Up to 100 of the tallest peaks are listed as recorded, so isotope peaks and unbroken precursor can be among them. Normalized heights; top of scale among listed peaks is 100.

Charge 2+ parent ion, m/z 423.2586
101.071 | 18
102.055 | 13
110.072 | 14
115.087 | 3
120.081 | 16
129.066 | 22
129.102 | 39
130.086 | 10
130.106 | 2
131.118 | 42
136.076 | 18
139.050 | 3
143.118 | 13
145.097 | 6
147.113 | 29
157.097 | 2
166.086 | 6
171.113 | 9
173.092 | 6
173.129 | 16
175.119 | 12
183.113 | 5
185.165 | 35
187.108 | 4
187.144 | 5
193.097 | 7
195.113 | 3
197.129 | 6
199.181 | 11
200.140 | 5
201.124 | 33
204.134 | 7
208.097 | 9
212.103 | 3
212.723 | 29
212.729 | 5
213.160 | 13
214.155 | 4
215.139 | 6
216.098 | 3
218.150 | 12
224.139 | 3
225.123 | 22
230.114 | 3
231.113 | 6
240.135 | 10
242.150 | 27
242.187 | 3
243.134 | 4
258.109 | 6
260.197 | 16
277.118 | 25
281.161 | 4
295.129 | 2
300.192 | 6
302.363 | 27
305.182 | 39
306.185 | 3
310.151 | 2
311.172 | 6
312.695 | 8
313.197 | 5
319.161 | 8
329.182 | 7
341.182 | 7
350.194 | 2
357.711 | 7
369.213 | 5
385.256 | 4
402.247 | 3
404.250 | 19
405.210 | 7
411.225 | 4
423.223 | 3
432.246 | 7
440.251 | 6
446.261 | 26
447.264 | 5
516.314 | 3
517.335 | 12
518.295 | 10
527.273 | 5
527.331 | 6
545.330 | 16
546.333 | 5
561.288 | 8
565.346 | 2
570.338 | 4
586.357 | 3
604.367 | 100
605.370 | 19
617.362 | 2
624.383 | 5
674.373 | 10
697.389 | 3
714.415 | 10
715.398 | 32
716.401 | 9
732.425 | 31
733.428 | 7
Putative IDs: {"IQSLVSAK": 0.99}
Elemental formula: C37H68N10O12; Precursor mass error: +1.0 ppm; Intensity explained: 45%; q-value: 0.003; Observed mass: 844.503 Da; Residues whose order the peaks leave open: none
Ion assignments:
147.11 → y1
218.15 → y2
305.18 → y3
404.25 → y4
517.34 → y5
604.37 → y6
732.43 → y7
242.15 → b2
329.18 → b3
129.10 → y1-18
130.09 → y1-17
200.14 → y2-18
201.12 → y2-17
586.36 → y6-18
714.42 → y7-18
715.40 → y7-17
357.71 → y7-18^2
224.14 → b2-18
225.12 → b2-17
311.17 → b3-18
214.16 → a2
300.19 → int SLV
101.07 → Q immonium
130.11 → y1-18 isotope
306.19 → y3 isotope
605.37 → y6 isotope
716.40 → y7-17 isotope
733.43 → y7 isotope

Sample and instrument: The analysed material came from Legionella pneumophila. The proteins had been digested by trypsin. The instrument was Q Exactive, and the fragmentation method was HCD.